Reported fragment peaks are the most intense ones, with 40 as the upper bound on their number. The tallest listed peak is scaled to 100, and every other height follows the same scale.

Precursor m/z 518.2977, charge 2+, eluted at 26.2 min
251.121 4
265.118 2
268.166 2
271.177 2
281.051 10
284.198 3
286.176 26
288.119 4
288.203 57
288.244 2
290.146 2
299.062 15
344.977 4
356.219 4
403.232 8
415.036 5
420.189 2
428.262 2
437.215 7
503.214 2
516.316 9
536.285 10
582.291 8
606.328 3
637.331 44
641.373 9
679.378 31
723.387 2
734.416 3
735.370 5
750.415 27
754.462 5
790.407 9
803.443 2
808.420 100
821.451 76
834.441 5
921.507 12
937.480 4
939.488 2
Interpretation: TLAITVFDR
Posterior probability: 98%
Alternatives: -
Modified residues: none; Bond coverage: 6 of 8; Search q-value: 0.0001; Stretches of unproven order: T1-L2, D8-R9
Marked peaks:
251.121 4 unassigned
265.118 2 unassigned
268.166 2 b3-H2O
271.177 2 unassigned
281.051 10 unassigned
284.198 3 unassigned
286.176 26 b3
288.119 4 unassigned
288.203 57 unassigned
288.244 2 unassigned
290.146 2 y2
299.062 15 unassigned
344.977 4 unassigned
356.219 4 unassigned
403.232 8 unassigned
415.036 5 unassigned
420.189 2 y3-NH3
428.262 2 unassigned
437.215 7 y3
503.214 2 unassigned
516.316 9 unassigned
536.285 10 y4
582.291 8 unassigned
606.328 3 unassigned
637.331 44 y5
641.373 9 unassigned
679.378 31 unassigned
723.387 2 unassigned
734.416 3 unassigned
735.370 5 unassigned
750.415 27 y6
754.462 5 unassigned
790.407 9 unassigned
803.443 2 y7-H2O
808.420 100 unassigned
821.451 76 y7
834.441 5 unassigned
921.507 12 unassigned
937.480 4 unassigned
939.488 2 unassigned

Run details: Protease used: trypsin. Mass spectrometer: Orbitrap Exploris 480. Fragmentation method: HCD.